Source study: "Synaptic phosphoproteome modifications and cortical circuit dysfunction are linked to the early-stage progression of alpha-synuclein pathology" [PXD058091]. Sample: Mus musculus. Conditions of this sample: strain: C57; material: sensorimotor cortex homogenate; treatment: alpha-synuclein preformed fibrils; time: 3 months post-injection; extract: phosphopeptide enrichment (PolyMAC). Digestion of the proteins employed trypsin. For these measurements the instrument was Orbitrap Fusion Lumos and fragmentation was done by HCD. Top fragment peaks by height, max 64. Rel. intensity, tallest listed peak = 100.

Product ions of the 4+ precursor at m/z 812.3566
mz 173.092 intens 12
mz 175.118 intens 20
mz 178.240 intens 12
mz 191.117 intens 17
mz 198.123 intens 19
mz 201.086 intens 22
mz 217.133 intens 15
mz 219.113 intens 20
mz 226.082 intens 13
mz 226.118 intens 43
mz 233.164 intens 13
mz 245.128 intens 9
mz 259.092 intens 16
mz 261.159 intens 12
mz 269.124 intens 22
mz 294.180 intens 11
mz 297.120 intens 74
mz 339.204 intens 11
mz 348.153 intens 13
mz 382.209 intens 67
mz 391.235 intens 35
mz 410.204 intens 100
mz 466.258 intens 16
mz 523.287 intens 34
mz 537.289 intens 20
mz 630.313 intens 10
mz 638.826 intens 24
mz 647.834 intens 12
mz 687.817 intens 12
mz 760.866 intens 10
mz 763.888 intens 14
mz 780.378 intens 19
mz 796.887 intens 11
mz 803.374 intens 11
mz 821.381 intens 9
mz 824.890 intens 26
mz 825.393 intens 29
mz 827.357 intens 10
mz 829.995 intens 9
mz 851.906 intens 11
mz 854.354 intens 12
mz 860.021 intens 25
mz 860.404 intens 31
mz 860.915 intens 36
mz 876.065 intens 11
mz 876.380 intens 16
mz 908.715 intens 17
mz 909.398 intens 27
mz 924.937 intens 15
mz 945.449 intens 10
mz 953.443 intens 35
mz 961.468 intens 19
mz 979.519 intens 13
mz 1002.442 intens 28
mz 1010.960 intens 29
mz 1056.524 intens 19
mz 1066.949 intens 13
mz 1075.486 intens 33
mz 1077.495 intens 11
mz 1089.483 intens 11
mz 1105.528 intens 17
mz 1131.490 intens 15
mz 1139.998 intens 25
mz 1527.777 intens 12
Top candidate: [Gln->pyro-Glu]-QNALLFAEEEDGEAGAEDKRS[Phospho]QEEAPGHR
Probability: 0.99
PTMs: cyclisation to pyroglutamate on the N-terminus and phosphorylation on S21
Formula: C131H201N40O55P
Monoisotopic mass: 3245.3899 Da
Precursor mass error: +2.3 ppm
Bond coverage: 10 of 28
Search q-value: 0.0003
Source protein: Neurosecretory protein VGF (Vgf, Q0VGU4)
Species: Mus musculus
Residues whose order the peaks leave open: Q1-N2, F6-D11, G12-E13, A14-D18, K19-E24, P26-H28
Fragment ions: 173.09: internal-AE-CO, 175.12: y1, 191.12: internal-FA-CO, 201.09: internal-AE, 219.11: internal-FA, 226.08: b2, 226.12: internal-APG, 233.16: internal-LF-CO, 259.09: internal-EE, 261.16: internal-LF, 269.12: a3, 297.12: b3, 348.15: internal-FAE, 382.21: a4, 410.20: b4, 466.26: y4, 523.29: b5, 537.29: y5, 638.83: y11-H3PO4++, 687.82: y11++, 760.87: y13-H3PO4++, 824.89: y15-H3PO4++, 825.39: y15-H3PO4++ isotope, 860.40: y16-H3PO4++, 908.72: y24+++, 909.40: y16++, 924.94: y17-H3PO4++, 953.44: y18-H3PO4++, 1002.44: y18++, 1010.96: y19-H3PO4++, 1075.49: y20-H3PO4++, 1140.00: y21-H3PO4++